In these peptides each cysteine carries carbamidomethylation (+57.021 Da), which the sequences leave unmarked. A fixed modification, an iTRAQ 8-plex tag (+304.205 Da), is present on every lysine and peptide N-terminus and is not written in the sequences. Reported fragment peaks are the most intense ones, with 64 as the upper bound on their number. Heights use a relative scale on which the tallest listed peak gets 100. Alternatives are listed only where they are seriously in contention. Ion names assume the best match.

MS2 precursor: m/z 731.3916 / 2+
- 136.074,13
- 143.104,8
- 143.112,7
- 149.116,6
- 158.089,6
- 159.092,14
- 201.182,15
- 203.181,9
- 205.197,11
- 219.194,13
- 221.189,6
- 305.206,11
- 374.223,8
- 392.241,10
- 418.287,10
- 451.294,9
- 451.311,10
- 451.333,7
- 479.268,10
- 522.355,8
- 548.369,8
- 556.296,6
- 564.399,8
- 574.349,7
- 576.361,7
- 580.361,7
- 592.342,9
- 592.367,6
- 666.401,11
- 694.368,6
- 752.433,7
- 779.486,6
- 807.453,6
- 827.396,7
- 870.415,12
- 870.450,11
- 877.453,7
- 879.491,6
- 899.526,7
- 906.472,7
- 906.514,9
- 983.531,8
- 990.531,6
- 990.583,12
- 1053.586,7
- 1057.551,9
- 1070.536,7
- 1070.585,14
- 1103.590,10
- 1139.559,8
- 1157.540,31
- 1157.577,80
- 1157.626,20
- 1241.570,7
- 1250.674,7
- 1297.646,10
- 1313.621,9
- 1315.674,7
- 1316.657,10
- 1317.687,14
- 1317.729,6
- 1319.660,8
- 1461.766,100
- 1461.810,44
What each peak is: 556.296 is y4 | 870.415 is y6 | 1070.536 is y8 | 392.241 is b1 | 479.268 is b2 | 592.367 is b3 | 906.514 is b5 | 1053.586 is b6 | 574.349 is b3-H2O | 159.092 is W immonium
Best candidate: SSIWQFFSR
Reliability: 90%
PTMs: only the fixed ones
Protein: Sperm associated antigen 9 (SPAG9, A0ABI7Y9C1)
Species: Felis catus
Neutral mass: 1460.769 Da
Stretches of unproven order: W4-Q5, F7-R9

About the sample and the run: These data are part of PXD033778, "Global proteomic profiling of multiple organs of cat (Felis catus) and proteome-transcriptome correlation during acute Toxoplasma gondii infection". Derived from Felis catus. Sample details: time: 7 days post-infection. Protein digestion was performed with trypsin. Measurements were performed with TripleTOF 5600 as the instrument.